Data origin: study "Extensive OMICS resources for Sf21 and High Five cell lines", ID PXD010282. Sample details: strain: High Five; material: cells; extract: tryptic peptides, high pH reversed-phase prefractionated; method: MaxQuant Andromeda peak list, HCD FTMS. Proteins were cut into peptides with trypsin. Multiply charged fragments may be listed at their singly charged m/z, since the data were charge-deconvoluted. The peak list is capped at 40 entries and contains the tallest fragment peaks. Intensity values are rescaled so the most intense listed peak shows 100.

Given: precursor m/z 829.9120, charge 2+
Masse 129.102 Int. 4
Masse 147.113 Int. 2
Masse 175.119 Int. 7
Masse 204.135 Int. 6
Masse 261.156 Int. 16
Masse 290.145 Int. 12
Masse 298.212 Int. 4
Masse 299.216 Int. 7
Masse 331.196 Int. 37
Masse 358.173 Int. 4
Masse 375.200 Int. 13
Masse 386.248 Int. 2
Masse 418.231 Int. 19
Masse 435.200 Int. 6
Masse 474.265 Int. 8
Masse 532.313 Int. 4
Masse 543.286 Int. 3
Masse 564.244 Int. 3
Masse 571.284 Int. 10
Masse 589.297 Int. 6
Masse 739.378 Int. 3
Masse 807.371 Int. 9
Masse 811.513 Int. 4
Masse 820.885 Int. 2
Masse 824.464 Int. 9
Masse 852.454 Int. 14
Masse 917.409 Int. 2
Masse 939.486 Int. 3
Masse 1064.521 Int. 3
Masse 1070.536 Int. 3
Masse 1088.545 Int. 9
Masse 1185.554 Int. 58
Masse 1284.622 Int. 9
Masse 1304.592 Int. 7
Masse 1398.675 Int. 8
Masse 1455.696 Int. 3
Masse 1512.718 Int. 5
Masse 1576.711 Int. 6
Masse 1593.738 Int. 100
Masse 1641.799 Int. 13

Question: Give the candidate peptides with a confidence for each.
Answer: VGREEPAISMDVNGGK, 99%

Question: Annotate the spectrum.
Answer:
m/z 129.102: a2
m/z 147.113: y1
m/z 204.135: y2
m/z 261.156: y3
m/z 358.173: y4-17
m/z 375.200: y4
m/z 474.265: y5
m/z 543.286: a5
m/z 571.284: b5
m/z 589.297: y6
m/z 739.378: b7
m/z 807.371: y8
m/z 824.464: a8
m/z 852.454: b8
m/z 939.486: b9
m/z 1070.536: b10
m/z 1088.545: y11
m/z 1185.554: b11
m/z 1284.622: b12
m/z 1398.675: b13
m/z 1455.696: b14
m/z 1512.718: b15

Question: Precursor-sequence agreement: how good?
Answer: That is an error of 0.0 ppm, since the calculated m/z is 829.9120.

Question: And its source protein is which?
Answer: Coatomer subunit beta' (LOC118275640, A0A9R0EPI2, Spodoptera frugiperda), residues 302 to 317 (shared; other genes: 3).

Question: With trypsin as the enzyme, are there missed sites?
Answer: 1 altogether: after R3.